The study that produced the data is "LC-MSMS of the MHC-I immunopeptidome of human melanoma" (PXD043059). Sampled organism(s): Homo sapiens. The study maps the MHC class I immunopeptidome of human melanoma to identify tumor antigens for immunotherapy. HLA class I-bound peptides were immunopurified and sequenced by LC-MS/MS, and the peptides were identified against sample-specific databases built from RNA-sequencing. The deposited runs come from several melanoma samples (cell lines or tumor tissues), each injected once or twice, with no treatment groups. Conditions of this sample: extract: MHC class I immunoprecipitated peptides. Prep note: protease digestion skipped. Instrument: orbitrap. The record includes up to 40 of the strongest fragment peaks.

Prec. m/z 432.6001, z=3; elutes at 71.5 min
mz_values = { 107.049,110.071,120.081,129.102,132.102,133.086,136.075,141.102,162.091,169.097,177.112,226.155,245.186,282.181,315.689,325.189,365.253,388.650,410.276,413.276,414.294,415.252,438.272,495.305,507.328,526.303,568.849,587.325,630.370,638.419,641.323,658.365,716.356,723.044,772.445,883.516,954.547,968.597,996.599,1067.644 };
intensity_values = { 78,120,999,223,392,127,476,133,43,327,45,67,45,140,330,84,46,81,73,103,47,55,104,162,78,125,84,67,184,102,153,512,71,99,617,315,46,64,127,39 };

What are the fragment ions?
132.102 -> y1 | 136.075 -> imm. Y | 141.102 -> a2 | 169.097 -> b2 | 245.186 -> y2 | 282.181 -> internal PAL | 410.276 -> internal KPAL | 413.276 -> y4 | 495.305 -> b5 | 507.328 -> internal PKPAL | 526.303 -> b10^2 | 630.370 -> a6 | 638.419 -> y6 | 658.365 -> b6 | 883.516 -> b8

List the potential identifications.
1) APRIGYPKPALL	0.99

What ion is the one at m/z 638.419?
Ion: y6. m/z: 638.419. Corresponds to the last 6 residues (PKPALL), charge 1+.